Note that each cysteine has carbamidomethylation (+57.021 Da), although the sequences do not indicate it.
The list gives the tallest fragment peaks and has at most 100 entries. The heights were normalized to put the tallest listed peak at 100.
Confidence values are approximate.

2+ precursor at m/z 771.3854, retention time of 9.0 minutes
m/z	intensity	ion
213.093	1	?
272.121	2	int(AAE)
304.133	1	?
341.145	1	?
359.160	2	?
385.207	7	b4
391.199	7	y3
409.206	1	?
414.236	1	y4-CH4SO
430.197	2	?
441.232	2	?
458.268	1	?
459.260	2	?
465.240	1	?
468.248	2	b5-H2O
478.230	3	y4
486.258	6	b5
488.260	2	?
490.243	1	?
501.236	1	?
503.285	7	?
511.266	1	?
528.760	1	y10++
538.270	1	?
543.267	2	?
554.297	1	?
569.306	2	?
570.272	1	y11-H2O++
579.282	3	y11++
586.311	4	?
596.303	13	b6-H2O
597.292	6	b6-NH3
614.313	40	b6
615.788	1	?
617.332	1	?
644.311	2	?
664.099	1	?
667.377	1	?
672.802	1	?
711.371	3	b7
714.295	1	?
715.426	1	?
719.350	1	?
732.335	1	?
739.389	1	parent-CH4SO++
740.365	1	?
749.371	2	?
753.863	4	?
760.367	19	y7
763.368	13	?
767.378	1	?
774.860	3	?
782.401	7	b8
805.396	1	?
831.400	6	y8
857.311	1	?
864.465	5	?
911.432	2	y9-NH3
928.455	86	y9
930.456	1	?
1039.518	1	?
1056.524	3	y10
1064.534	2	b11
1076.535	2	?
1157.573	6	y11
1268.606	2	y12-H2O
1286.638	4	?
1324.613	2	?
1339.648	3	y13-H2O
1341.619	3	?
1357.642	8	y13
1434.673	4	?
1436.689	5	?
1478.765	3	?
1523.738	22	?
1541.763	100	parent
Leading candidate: LAAETQPAPNASPM(+15.99)K
How sure: 0.99
Modified residues: oxidation on M14 | Monoisotopic mass: 1540.7555 Da | Error: +0.5 ppm | Matched intensity: 73% | Bonds covered: 8 of 14 | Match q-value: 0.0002 | Protein's organism: Mus musculus | Neutral mass: 1540.756 Da | Order taken from the database: L1-A2, A3-E4, P9-A11, P13-K15

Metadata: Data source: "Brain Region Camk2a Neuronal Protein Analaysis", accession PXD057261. This sample is of Mus musculus origin. Brain tissue sonicated in urea/SDS lysis buffer, lipid and nucleic acid removal, pre-clearing, enrichment of azide-labelled proteins on DBCO agarose beads, digestion, desalting; nanoElute C18 25 cm, 32 min gradient, timsTOF Pro DDA-PASEF. Sample details: extract: BONCAT-labelled protein enrichment (DBCO beads). Proteins were subjected to digestion with trypsin. Instrument = timsTOF Pro.